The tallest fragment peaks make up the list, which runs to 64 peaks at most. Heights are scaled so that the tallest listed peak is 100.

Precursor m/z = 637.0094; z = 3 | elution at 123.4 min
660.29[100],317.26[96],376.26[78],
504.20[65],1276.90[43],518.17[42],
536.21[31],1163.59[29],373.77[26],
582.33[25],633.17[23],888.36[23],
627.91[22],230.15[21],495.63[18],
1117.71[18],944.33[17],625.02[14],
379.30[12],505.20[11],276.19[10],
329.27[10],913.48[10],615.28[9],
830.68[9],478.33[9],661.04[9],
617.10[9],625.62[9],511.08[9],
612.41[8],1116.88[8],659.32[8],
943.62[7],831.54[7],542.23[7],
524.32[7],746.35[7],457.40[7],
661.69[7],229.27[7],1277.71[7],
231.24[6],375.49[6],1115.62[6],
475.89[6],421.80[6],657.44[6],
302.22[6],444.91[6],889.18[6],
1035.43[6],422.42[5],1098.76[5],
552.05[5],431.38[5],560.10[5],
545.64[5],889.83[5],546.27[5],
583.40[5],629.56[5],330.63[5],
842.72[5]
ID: (ac)-MEK(tmt)PMFQLPC(cam)K(tmt)
Est. probability: 99%
Chemical formula: C80[13C]8H143N17[15N]2O21S3; Calculated monoisotopic mass: 1908.0077 Da; Bonds covered: 8 of 10; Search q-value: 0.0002; Stretches of unproven order: M1-K3
Annotated peaks: 376.26 -> y1 | 536.21 -> y2 | 633.17 -> y3 | 317.26 -> y3 2+ | 746.35 -> y4 | 373.77 -> y4 2+ | 511.08 -> y6 2+ | 625.62 -> y8 2+ | 660.29 -> b3 | 330.63 -> b3 2+ | 379.30 -> b4 2+ | 888.36 -> b5 | 444.91 -> b5 2+ | 1035.43 -> b6 | 518.17 -> b6 2+ | 1163.59 -> b7 | 582.33 -> b7 2+ | 615.28 -> y3-H2O | 889.18 -> b5 13C

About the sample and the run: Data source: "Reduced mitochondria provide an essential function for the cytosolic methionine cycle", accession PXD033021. The sample was prepared from Paratrimastix pyriformis. Experimental condition: material: cells; tmt channels: differential centrifugation subcellular fractions (LOPIT). Digestion was done with trypsin. The fragmentation method was CID, and the measurements were made on Orbitrap Fusion. Low-resolution MS/MS; allow 0.5 m/z on fragment masses.